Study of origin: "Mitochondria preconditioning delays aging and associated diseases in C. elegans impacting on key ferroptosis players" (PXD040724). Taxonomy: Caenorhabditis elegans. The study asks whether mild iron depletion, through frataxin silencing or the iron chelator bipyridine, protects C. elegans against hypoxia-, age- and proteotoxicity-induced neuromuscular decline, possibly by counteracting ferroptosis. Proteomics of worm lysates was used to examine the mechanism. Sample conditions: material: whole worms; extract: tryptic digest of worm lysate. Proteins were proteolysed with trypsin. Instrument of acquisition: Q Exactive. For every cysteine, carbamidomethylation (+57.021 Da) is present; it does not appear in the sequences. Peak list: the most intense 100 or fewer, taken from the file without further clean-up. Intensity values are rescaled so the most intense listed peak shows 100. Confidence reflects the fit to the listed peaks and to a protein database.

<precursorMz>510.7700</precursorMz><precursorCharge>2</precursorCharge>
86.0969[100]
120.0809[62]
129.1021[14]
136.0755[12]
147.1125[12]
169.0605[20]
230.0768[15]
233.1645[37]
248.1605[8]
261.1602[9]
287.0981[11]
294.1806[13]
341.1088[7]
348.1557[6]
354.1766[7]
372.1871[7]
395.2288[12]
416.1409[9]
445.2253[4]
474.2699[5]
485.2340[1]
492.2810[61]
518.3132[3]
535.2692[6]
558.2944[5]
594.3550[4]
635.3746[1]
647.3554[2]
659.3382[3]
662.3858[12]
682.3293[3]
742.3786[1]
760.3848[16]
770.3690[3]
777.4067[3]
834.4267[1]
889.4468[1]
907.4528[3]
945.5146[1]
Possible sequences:
1) LFTTYFTK | strong
Elemental formula: C51H73N9O13; Calculated mass: 1019.5328 Da; Precursor mass error: -7.2 ppm; Explained intensity: 61%; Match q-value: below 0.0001; Stretches of unproven order: none
Annotation:
86.0969 Imm-L/I
120.0809 Imm-F
129.1021 y1-H2O
136.0755 Imm-Y
147.1125 y1
233.1645 a2
248.1605 y2
261.1602 b2
372.1871 y6-NH3 2+
395.2288 y3
445.2253 y7-H2O 2+
558.2944 y4
659.3382 y5
742.3786 y6-H2O
760.3848 y6
889.4468 y7-H2O
907.4528 y7